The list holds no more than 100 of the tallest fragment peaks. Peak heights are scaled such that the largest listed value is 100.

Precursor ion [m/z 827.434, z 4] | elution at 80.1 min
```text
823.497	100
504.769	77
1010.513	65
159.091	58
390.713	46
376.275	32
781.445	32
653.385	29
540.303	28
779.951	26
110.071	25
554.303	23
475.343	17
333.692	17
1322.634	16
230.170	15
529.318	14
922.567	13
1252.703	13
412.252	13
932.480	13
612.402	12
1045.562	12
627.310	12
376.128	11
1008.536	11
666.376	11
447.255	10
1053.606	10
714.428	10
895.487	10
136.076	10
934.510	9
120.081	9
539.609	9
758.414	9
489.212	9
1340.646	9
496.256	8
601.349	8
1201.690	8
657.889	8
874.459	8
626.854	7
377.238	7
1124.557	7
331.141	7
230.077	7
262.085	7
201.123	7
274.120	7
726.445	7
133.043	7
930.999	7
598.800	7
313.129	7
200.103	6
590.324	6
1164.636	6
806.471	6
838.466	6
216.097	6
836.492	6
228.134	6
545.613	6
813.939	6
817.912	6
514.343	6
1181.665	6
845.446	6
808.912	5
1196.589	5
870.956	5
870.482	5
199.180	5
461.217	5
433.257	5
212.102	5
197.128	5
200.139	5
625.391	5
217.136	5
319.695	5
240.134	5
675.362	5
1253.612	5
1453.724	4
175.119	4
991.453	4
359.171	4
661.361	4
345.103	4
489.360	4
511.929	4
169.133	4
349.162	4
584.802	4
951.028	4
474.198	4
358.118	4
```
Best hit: [TMT6plex]-FYIQGGDWGSLIC[Carbamidomethyl]TNIAQMVPNHVK[TMT6plex] - 99%
PTMs: a TMT 6/10/11-plex tag on the N-terminus, carbamidomethylation on C13 and a TMT 6/10/11-plex tag on K25; Chemical formula: C144[13C]8H234N36[15N]2O40S2; Cleavages seen: 21 of 24; From protein: Epoxide hydrolase 1 (Ephx1, Q9D379); Position in protein: 220-244; Observed mass: 3305.707 Da
Fragment assignments:
imm H 110.071
imm F 120.081
imm C(cam) 133.043
imm Y 136.076
imm W 159.091
internal VP-CO 169.133
internal VP 197.128
internal AQ 200.103
internal NI-CO 200.139
internal SL 201.123
internal PN 212.102
internal TN 216.097
internal NI 228.134
internal GGD 230.077
tag ion 230.170
internal C[Carbamidomethyl]T 262.085
internal IC[Carbamidomethyl] 274.120
internal WGS-H2O 313.129
internal WGS 331.141
internal PNH 349.162
internal C[Carbamidomethyl]TN-H2O 358.118
internal C[Carbamidomethyl]TN 376.128
y1+ 376.275
b1+ 377.238
y5++ 412.252
y2+ 475.343
internal IC[Carbamidomethyl]TN 489.212
b2+ 540.303
y3+ 612.402
a3+ 625.391
y9++ 626.854
b3+ 653.385
y4+ 726.445
b4+ 781.445
y5-NH3+ 806.471
y5+ 823.497
b5+ 838.466
y13++ 870.956
b6+ 895.487
y6+ 922.567
b7+ 1010.513
y7+ 1053.606
y8-NH3+ 1164.636
y8+ 1181.665
b8+ 1196.589
y9+ 1252.703
b9+ 1253.612
b10-H2O+ 1322.634
b10+ 1340.646
b11+ 1453.724

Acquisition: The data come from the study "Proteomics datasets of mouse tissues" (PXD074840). Sampled organism(s): Mus musculus. The proteins had been digested by trypsin. Fragmentation: HCD; instrument: Orbitrap Exploris 240.